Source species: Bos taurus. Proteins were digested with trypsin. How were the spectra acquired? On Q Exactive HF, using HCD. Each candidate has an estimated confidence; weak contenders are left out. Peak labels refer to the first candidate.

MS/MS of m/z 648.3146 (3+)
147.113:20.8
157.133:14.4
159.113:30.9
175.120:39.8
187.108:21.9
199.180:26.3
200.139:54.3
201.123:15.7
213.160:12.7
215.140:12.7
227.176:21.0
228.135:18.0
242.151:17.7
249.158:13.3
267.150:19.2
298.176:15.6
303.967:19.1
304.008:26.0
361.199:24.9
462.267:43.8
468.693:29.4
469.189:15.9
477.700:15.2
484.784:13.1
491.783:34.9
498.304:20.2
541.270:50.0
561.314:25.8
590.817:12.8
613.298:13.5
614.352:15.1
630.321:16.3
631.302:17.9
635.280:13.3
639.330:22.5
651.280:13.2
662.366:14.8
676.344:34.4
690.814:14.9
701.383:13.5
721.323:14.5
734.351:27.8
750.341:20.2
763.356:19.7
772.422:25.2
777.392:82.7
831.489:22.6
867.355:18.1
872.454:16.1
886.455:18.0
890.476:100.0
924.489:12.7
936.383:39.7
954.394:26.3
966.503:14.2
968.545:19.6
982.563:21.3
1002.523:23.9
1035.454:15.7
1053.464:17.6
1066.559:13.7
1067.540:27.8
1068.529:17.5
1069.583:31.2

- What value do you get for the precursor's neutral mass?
  1941.922 Da, found by subtracting 1.00728 from the m/z and multiplying the difference by 3.

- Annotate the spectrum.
  175.120: y1 +R; 361.199: y2 +W; 561.314: y4 +SL; 676.344: y5 +D; 777.392: y6 +T; 890.476: y7 +L; 187.108: b2 +SV; 867.355: b8; 954.394: b9 +S; 477.700: b9²⁺; 1053.464: b10 +V; 936.383: b9-H2O; 468.693: b9-H2O²⁺; 469.189: b9-NH3²⁺; 1035.454: b10-H2O; 159.113: a2

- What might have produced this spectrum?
  SVEHNDGQSVLTDSLWR
Est. probability: 99%

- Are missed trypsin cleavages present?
  Missed sites: 0.

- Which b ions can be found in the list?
  b2, b8, b9 and b10.

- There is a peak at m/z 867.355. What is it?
  m/z 867.355 is due to b8, that is, the first 8 residues (SVEHNDGQ), charge 1+.

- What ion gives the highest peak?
  Ion y7 is the peak at m/z 890.476: the last 7 residues (LTDSLWR), charge 1+.